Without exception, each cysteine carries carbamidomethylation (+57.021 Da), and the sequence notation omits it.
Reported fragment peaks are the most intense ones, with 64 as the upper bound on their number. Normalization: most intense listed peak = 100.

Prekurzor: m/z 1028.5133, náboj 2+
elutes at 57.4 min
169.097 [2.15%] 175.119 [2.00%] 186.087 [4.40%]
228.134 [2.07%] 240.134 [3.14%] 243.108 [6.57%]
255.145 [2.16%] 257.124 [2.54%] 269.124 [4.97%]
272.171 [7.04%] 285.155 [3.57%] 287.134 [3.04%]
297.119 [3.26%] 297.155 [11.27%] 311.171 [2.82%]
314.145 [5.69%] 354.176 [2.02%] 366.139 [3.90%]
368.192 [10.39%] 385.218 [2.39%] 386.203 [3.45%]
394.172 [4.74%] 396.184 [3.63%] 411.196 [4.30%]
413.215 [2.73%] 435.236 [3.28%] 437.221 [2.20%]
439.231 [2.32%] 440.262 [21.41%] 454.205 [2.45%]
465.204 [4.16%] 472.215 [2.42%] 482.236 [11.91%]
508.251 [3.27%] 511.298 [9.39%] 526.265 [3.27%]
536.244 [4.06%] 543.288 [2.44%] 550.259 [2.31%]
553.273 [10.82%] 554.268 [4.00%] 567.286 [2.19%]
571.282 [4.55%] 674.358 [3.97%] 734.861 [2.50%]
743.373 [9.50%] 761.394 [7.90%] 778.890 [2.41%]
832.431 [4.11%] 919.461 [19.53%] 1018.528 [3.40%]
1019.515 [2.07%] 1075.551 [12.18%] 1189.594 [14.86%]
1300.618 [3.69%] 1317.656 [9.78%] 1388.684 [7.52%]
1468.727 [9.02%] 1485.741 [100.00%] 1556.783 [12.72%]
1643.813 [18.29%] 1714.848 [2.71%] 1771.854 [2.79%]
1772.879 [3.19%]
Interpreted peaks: y15 1485.74, y4 440.26, y9 919.46, y17 1643.81, y12 1189.59, y16 1556.78, y11 1075.55, b6-18 482.24, internal-PAQ 297.16, b7-18 553.27, internal-APAQ 368.19, y13 1317.66, y15^2+ 743.37, y5 511.30, y15-17 1468.73, y7 761.39, y14 1388.68, y2 272.17, internal-QN 243.11, internal-AQN 314.15, b7 571.28, internal-GQ 186.09, internal-PAQN 411.20, y8 832.43, y6 674.36, y13-17 1300.62, b5-17 396.18, b3 285.16, y10 1018.53, internal-APA 240.13, internal-GASA 287.13, y19 1771.85, b5 413.22, y18 1714.85, internal-QGA 257.12, y15-17^2+ 734.86, a7 543.29, y16^2+ 778.89, a5 385.22, internal-PAQNGV 567.29, y2-17 255.15, internal-AP 169.10, precursor-18^2+ 1019.52, y1 175.12
Likeliest peptide: VGQGASAPAQNGVSASYAPAPR (0.99)
Calculated monoisotopic mass: 2055.0134 Da; Matched intensity: 86%; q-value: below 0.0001; Organism: Ruegeria pomeroyi; Precursor neutral mass: 2055.012 Da; Residues the ladder does not order: V1-Q3, P19-A20

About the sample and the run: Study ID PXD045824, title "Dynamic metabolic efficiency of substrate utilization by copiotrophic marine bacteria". Species listed for the study: Alteromonas macleodii and Ruegeria pomeroyi DSS-3. Experimental condition: strain: DSS-3; material: cells; medium: acetate. Digestion enzyme: trypsin. Tandem mass spectra were obtained on Orbitrap Fusion.